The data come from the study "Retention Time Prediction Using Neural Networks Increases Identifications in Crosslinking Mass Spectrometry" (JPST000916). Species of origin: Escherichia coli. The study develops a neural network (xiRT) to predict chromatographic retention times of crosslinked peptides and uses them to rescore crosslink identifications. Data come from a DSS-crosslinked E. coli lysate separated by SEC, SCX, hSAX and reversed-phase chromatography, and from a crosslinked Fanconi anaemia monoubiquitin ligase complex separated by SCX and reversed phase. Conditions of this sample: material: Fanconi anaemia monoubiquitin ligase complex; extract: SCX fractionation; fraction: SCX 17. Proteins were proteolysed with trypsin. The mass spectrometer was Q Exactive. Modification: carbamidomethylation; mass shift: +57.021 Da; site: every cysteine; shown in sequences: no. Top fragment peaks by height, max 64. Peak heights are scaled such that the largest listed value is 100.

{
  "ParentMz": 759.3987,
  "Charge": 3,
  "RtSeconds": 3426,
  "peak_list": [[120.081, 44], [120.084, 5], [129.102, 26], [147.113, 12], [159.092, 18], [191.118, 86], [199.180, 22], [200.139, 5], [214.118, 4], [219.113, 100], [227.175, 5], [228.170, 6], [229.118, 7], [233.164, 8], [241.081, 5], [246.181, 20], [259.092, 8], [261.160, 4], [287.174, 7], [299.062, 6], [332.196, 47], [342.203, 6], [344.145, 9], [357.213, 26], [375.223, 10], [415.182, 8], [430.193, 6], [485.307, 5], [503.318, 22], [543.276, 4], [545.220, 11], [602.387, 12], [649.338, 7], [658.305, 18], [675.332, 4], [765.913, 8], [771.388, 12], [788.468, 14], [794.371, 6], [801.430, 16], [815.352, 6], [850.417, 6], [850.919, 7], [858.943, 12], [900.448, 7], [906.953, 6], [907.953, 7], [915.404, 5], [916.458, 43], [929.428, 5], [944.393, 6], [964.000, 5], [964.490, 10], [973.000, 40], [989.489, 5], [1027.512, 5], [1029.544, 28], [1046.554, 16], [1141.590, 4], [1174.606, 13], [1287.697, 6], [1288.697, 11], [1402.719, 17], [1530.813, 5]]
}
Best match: AFLIDDAKDIQEEWVKEVK
Assignment confidence: 99%
Other possibilities: -
Chemical formula: C104H162N24O33
Mass error: +0.3 ppm
Matched intensity: 84%
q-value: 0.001
Protein: 4-hydroxy-3-methylbut-2-enyl diphosphate reductase (ispH, P62625)
Position in protein: 242-260
Organism: Escherichia coli
Precursor neutral mass: 2275.174 Da
Peak identities:
mz,ion
219.11,b2
191.12,a2
332.20,b3
120.08,imm. F
916.46,y15++
973.00,y16++
1029.54,y17++
357.21,y3-H2O
129.10,y1-H2O
503.32,y4
199.18,int LI-CO
246.18,y2
159.09,imm. W
1402.72,y11
801.43,y13++
1046.55,y8
788.47,y6
1174.61,y9
147.11,y1
858.94,y14++
602.39,y5
375.22,y3
964.49,y16-NH3++
344.15,int IDD
233.16,int FL-CO
259.09,int EE
415.18,int IDDA
765.91,y12++
229.12,int ID
228.17,y2-H2O
1287.70,y10
430.19,int DDAK
342.20,int LID
200.14,int AK
227.18,int LI
964.00,y16-H2O++
485.31,y4-H2O
989.49,b9
241.08,int EE-H2O
1530.81,y12
543.28,b10-NH3++
261.16,int FL
675.33,b6